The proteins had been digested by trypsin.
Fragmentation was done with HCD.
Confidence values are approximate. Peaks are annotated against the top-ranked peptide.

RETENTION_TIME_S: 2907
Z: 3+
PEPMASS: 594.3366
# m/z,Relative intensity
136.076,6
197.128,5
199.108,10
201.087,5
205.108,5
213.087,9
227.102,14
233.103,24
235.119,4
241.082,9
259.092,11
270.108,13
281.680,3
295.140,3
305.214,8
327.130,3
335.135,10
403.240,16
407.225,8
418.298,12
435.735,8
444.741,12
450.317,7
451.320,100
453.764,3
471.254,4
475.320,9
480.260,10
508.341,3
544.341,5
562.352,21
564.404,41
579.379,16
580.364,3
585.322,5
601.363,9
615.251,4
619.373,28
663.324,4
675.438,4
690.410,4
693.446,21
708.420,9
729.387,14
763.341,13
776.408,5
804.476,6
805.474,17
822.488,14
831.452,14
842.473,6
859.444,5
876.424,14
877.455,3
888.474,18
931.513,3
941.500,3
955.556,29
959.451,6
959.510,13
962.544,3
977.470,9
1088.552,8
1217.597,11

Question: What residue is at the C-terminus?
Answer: K, that is, lysine.

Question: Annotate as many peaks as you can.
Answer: y1 (451.32) | y2 (564.40) | y3 (693.45) | y4 (822.49) | b1 (418.30) | b2 (475.32) | b3 (562.35) | b4 (619.37) | b6 (831.45) | b7 (888.47) | b8 (959.51) | b9 (1088.55) | b10 (1217.60) | y3-H2O (675.44) | y4-H2O (804.48) | b3-H2O (544.34) | b4-H2O (601.36) | b8-H2O (941.50) | a8 (931.51) | internal-AE (201.09) | internal-PD (213.09) | internal-EE-H2O (241.08) | internal-EE (259.09) | internal-GPD (270.11) | internal-GPDG (327.13) | whole tag (305.21)

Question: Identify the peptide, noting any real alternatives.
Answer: (+304.21)-LGSGPDGAEEIK(+304.21)
Confidence: very high
Other possibilities: none close

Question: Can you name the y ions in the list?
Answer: y1, y2, y3 and y4.

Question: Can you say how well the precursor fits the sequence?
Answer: Theory gives m/z 594.3361; the error is then +0.9 ppm.

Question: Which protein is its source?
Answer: Ribosomal protein S6 kinase alpha-1 (Rps6ka1, P18653), residues 294 to 305.